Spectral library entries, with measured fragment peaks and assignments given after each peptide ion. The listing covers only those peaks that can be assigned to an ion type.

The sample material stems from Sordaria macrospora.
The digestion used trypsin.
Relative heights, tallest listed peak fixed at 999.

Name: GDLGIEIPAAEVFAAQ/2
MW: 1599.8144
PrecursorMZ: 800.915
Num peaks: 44
120.081 244 imm(F)
130.050 469 y1-NH3
143.081 24 int(AA)
143.118 42 int(LG-CO)
147.077 999 y1
169.098 61 int(PA)
171.112 85 int(LG)
200.104 20 y2-H2O
201.087 180 y2-NH3
218.114 599 y2
219.114 62 int(FA)
240.133 175 int(PAA)
243.134 56 int(IE)
247.145 20 int(VF)
286.140 161 b3
289.151 100 y3
290.151 42 int(FAA)
300.155 180 int(GIE)
315.164 29 a4
318.181 44 int(VFA)
325.149 63 b4-H2O
343.161 266 b4
356.217 21 int(IEI)
369.176 483 int(PAAE)
399.224 17 int(DLGI)
411.225 88 int(EIPA)
413.240 147 int(LGIE)
428.252 149 a5
438.236 44 b5-H2O
447.225 53 int(AEVF)
456.245 193 b5
468.245 392 int(PAAEV)
518.263 107 y5-NH3
535.291 23 y5
557.297 100 a6
567.280 182 b6-H2O
585.288 345 b6
615.312 247 int(PAAEVF)
680.357 83 b7-H2O
698.373 183 b7
886.437 66 y9-NH3
903.459 230 y9
1066.537 40 b11
1165.602 20 b12
Probability: 99%

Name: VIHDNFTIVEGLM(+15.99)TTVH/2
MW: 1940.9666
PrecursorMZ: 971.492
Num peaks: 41
156.077 999 y1
185.164 72 a2
253.093 348 int(HD)
255.145 188 y2
332.207 69 b3-H2O
350.218 403 b3
356.190 56 y3
367.136 80 int(HDN)
457.240 143 y4
465.244 204 b4
514.202 117 int(HDNF)
540.279 65 y5-CH4SO
562.264 39 b5-NH3
579.287 155 b5
604.273 98 y5
682.338 35 y12++
698.355 119 a6
709.339 34 b6-NH3
717.357 30 y6
726.356 262 b6
774.381 249 y7
809.384 203 b7-H2O
827.402 214 b7
856.906 92 y15-NH3++
885.407 40 y8-H2O
903.416 234 y8
922.484 211 b8-H2O
938.485 134 y9-CH4SO
940.490 209 b8
962.484 43 precursor-H2O++
1002.491 307 y9
1039.565 138 b9
1115.562 197 y10
1152.616 164 y11-CH4SO
1168.592 170 b10
1216.612 112 y11
1225.605 45 b11
1299.681 48 y12-CH4SO
1575.738 54 y14-NH3
1592.749 40 y14
1769.861 48 b16-NH3
Probability: 99%